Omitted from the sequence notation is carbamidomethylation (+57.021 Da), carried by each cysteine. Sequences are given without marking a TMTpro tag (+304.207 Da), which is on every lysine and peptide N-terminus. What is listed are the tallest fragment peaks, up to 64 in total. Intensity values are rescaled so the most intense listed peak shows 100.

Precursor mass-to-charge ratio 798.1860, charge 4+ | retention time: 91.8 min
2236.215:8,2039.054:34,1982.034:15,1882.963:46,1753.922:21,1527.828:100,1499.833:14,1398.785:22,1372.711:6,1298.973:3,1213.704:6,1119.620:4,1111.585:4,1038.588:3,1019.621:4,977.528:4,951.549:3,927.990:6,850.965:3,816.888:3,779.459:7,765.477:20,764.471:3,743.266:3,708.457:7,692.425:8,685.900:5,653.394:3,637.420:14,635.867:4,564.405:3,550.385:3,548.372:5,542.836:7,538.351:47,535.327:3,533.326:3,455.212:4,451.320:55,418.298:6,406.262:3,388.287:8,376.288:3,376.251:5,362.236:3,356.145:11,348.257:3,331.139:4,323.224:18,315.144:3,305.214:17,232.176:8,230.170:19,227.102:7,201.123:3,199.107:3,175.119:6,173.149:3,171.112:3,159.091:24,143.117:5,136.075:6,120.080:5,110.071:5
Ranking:
1. AFKEEGQEPEEVGISWGAVSK - confident
Modifications: only the fixed ones; Elemental formula: C125[13C]21H228N28[15N]6O44; Backbone bonds with an ion: 17 of 20; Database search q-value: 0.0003; Measured neutral mass: 3188.715 Da; Order not shown by the fragments: F2-E4, P9-E10
Annotation: 1527.828 b8 | 451.320 y1 | 538.351 y2 | 1882.963 b11 | 2039.054 b13 | 159.091 immonium W | 1398.785 b7 | 1753.922 b10 | 765.477 y5 | 305.214 whole tag | 1982.034 b12 | 1499.833 a8 | 637.420 y3 | 356.145 EPE internal | 542.836 b4++ | 227.102 EP internal | 708.457 y4 | 1213.704 b5 | 120.080 immonium F | 376.251 b1 | 143.117 GI-CO internal | 635.867 b6++ | 455.212 PEEV internal | 331.139 SWG internal | 1111.585 b15-NH3++ | 348.257 a1 | 1038.588 y7 | 199.107 EP-CO internal | 315.144 WGA internal | 951.549 y6 | 201.123 IS internal | 171.112 GI internal

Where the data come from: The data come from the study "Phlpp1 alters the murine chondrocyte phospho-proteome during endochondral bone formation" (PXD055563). Sampled organism(s): Mus musculus. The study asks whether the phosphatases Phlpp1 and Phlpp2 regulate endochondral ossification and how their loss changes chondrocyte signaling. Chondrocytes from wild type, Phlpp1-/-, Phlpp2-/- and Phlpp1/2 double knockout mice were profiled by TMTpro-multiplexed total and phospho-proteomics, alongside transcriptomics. Sample details: material: chondrocytes; extract: total protein (unenriched); fraction: 04. Proteolysis was carried out with trypsin. Recorded on Orbitrap Fusion Lumos.